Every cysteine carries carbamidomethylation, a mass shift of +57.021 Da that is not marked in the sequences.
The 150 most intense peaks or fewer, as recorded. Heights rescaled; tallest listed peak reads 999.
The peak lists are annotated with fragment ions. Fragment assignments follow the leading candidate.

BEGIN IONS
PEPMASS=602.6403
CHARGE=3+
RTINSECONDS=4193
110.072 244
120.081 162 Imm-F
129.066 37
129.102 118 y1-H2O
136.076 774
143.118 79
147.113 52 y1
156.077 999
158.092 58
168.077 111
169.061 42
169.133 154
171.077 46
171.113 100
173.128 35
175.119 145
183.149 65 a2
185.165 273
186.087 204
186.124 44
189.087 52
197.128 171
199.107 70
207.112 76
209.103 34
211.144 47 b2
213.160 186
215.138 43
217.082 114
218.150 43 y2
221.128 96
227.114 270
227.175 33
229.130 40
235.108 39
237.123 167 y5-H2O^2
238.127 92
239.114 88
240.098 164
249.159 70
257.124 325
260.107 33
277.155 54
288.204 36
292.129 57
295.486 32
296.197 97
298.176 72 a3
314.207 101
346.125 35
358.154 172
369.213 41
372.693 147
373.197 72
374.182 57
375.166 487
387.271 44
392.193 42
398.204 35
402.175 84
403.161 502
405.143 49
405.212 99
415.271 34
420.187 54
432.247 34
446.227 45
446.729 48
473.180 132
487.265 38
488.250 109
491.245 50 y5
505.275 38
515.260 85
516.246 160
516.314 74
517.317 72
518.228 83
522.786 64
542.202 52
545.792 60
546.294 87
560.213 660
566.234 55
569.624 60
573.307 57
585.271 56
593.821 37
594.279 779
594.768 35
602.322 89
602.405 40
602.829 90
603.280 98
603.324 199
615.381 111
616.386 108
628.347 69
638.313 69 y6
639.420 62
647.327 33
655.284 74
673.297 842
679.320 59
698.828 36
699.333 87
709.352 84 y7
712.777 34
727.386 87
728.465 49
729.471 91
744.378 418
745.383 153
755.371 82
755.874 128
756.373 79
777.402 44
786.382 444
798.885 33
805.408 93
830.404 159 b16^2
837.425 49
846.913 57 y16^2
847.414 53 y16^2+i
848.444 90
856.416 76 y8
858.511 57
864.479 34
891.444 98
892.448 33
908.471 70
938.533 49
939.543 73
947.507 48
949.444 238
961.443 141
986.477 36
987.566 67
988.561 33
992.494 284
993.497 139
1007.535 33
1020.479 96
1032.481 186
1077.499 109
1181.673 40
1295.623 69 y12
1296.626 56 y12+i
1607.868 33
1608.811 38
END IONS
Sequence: IPDGKPENVFAFSGEAK, probability 0.90
Explained intensity: 8%
Bonds covered: 9 of 16
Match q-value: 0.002
Protein match: Inorganic pyrophosphatase (A0A0F7SJ82)
Precursor neutral mass: 1804.899 Da
Probably co-isolated: TDEELVEVIR (2+, m/z 601.82): y1 175.12, b2 217.08, y2 288.20, b3 346.13, y3 387.27, y4 516.31, y5 615.38, y6 728.47

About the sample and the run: The sample material stems from Phaffia rhodozyma. Proteolysis: trypsin. These are HCD spectra acquired on Q Exactive HF-X.